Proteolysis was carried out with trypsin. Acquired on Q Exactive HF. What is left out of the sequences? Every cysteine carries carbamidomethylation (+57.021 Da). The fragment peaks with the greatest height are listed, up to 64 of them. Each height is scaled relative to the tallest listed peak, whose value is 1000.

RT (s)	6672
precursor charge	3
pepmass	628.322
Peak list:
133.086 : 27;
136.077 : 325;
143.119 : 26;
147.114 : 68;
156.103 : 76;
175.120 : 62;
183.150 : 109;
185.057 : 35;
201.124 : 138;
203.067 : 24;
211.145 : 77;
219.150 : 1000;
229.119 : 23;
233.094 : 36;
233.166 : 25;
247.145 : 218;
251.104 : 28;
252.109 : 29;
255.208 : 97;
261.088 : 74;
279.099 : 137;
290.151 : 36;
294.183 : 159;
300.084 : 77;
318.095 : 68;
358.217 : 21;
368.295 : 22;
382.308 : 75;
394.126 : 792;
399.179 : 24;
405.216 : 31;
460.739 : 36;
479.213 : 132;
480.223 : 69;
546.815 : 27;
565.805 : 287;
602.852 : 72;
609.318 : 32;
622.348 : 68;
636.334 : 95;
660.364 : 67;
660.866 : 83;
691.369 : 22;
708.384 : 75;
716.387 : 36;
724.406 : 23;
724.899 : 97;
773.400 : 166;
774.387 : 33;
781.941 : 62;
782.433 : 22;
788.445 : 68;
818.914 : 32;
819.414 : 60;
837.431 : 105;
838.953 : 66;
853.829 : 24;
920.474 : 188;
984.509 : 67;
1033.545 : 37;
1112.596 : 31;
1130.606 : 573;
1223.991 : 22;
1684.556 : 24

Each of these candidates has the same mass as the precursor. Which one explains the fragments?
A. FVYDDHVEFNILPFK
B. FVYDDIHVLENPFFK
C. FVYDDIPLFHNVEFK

The answer is C. A count of matched b and y ions gives 5 for A, 7 for B and 12 for C.

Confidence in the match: 99%
Peak identities: {"y1": 147.114, "y2": 294.183, "y5": 636.334, "y6": 773.400, "y7": 920.474, "y7²⁺": 460.739, "y8": 1033.545, "y9": 1130.606, "y9²⁺": 565.805, "y10²⁺": 622.348, "y13²⁺": 818.914, "b2": 247.145, "y3-H2O": 405.216, "y9-H2O": 1112.596, "a2": 219.150, "int(IP-CO)": 183.150, "int(DI-CO)": 201.124, "int(IP)": 211.145, "int(DI)": 229.119, "int(YD-CO)": 251.104, "int(HN)": 252.109, "int(YD)": 279.099, "int(PLF)": 358.217, "int(YDD)": 394.126, "int(FHN)": 399.179, "int(HNVE)": 480.223, "int(PLFHN)": 609.318, "int(PLFHNV)": 708.384, "Y immonium": 136.077, "y13²⁺ M+1": 819.414}